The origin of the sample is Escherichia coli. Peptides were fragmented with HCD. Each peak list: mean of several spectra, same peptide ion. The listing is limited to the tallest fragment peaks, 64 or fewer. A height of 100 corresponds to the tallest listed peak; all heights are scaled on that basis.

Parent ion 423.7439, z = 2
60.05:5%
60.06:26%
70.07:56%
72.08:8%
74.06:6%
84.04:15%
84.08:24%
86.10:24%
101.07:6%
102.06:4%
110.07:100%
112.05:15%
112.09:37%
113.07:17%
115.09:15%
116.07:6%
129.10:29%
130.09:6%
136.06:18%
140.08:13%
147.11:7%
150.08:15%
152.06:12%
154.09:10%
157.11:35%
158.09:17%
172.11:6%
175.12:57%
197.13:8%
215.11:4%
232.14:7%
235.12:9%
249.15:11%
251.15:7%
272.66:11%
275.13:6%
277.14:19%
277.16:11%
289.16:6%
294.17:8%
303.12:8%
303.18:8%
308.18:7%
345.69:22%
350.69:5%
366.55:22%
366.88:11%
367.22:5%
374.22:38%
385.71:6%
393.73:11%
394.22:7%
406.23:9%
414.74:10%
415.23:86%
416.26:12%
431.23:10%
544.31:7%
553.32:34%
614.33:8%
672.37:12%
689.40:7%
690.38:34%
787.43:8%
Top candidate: RHHLAGR
Match confidence: 99%
Modifications: none
Calculated mass: 845.4733 Da
Explained intensity: 54%
Bond coverage: 6 of 6
Protein match: Maltodextrin phosphorylase (malP, P00490)
Residues: 287-293
Protein's organism: Escherichia coli
Stretches of unproven order: none
Identified fragments: imm. L/I 86.10 | imm. H 110.07 | imm. R-NH3 112.09 | y1-H2O 157.11 | y1-NH3 158.09 | y1 175.12 | y2-NH3 215.11 | y2 232.14 | int HL 251.15 | b4++ 272.66 | int HH 275.13 | b2-NH3 277.14 | y5++ 277.16 | b2 294.17 | y3 303.18 | b5++ 308.18 | y6++ 345.69 | p-H2O++ 414.74 | p-NH3++ 415.23 | y4 416.26 | b3 431.23 | b4 544.31 | y5 553.32 | b6 672.37 | y6 690.38